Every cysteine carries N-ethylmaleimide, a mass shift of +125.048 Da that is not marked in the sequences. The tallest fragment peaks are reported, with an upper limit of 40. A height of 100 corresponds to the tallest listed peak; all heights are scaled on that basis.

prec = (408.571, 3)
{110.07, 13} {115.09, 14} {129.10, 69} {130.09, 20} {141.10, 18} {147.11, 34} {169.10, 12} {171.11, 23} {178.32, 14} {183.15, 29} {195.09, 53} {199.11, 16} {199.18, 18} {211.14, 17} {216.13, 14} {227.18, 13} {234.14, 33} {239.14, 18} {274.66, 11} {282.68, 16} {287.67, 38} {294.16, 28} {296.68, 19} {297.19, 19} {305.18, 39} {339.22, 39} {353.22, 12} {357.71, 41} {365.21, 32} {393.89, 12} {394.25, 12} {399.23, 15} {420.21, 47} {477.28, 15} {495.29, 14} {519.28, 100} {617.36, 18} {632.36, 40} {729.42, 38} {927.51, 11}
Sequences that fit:
- PAKPTPIVDASK 99%
PTMs: none; Formula: C55H94N14O17; Calculated monoisotopic mass: 1222.6921 Da; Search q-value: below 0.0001; Precursor neutral mass: 1222.691 Da
Explained peaks:
m/z 147.11: y1
m/z 234.14: y2
m/z 305.18: y3
m/z 420.21: y4
m/z 519.28: y5
m/z 632.36: y6
m/z 729.42: y7
m/z 365.21: y7++
m/z 927.51: y9
m/z 169.10: b2
m/z 297.19: b3
m/z 394.25: b4
m/z 495.29: b5
m/z 296.68: b6++
m/z 353.22: b7++
m/z 129.10: y1-H2O
m/z 130.09: y1-NH3
m/z 216.13: y2-H2O
m/z 477.28: b5-H2O
m/z 239.14: b5-H2O++
m/z 287.67: b6-H2O++
m/z 141.10: a2
m/z 171.11: int PT-CO
m/z 183.15: int PI-CO
m/z 199.11: int PT
m/z 211.14: int PI

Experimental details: Organisms in this study: Yarrowia lipolytica and Rhodotorula toruloides. The sample: strain: IFO0880; material: cells; method: label-free data-dependent acquisition, Orbitrap Fusion Lumos. Enzyme used for proteolysis: trypsin. How were the ions fragmented? By HCD.